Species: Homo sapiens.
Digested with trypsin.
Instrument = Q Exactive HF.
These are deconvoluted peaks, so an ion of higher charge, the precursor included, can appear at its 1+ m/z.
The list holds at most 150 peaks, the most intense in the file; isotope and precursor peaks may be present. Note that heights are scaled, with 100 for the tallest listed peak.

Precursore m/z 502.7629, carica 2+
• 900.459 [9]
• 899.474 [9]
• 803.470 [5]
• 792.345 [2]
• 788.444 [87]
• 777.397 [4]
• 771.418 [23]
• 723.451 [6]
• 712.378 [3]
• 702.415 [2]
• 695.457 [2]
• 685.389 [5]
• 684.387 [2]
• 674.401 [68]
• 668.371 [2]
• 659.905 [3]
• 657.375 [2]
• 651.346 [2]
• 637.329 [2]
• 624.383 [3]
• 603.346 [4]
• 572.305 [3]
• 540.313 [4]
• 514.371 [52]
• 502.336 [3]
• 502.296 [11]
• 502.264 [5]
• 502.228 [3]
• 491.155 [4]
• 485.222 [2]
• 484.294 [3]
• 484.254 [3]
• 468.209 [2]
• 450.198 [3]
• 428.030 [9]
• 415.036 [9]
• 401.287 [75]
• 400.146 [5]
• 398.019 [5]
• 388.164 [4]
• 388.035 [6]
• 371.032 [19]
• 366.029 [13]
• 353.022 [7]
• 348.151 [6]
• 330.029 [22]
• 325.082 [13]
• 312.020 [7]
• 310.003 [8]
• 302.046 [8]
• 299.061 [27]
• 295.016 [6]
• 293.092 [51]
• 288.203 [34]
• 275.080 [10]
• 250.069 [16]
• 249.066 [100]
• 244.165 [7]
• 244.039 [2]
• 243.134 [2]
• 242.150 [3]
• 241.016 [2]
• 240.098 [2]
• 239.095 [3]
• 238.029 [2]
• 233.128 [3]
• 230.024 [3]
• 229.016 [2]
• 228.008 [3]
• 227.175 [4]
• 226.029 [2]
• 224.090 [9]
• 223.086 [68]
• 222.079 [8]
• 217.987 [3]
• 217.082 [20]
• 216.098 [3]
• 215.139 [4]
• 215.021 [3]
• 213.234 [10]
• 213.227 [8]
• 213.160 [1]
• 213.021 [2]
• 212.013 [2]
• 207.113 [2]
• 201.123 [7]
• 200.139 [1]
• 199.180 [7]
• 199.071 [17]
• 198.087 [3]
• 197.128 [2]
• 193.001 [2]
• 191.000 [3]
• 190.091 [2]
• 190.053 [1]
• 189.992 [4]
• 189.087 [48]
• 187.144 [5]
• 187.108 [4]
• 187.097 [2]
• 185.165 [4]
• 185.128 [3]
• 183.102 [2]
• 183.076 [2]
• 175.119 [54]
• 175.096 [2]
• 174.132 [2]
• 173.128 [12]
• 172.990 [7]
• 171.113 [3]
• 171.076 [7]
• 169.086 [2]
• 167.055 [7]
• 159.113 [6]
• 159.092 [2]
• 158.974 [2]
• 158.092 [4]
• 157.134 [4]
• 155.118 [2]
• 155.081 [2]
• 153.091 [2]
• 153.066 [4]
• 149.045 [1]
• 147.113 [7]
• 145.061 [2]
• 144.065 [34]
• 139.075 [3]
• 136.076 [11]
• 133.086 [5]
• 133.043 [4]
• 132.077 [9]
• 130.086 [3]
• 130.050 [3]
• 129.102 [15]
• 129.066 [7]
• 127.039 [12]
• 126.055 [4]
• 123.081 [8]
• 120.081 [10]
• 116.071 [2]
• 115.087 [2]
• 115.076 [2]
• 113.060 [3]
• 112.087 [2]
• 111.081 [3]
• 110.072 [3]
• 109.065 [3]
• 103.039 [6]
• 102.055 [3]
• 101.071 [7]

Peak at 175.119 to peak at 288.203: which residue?
The two peaks differ by 113.084; this matches leucine or isoleucine (L/I), residue mass 113.084.

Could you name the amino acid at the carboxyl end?
Arginine, R.

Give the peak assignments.
175.119: y1; 288.203: y2; 401.287: y3; 514.371: y4; 674.401: y5; 788.444: y6; 217.082: b2; 491.155: b4; 158.092: y1-NH3; 657.375: y5-NH3; 771.418: y6-NH3; 199.071: b2-H2O; 189.087: a2; 388.164: internal NC[Carbamidomethyl]I; 112.087: imm R-NH3; 133.043: imm C(cam); 190.091: a2 iso1

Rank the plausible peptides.
DTNC[Carbamidomethyl]ILLR
Confidence: 99%
Competing matches: none found

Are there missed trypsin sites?
Zero.

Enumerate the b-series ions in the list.
b2 and b4.

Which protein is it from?
Protein Mis18-alpha (MIS18A, Q9NYP9), residues 104 to 111.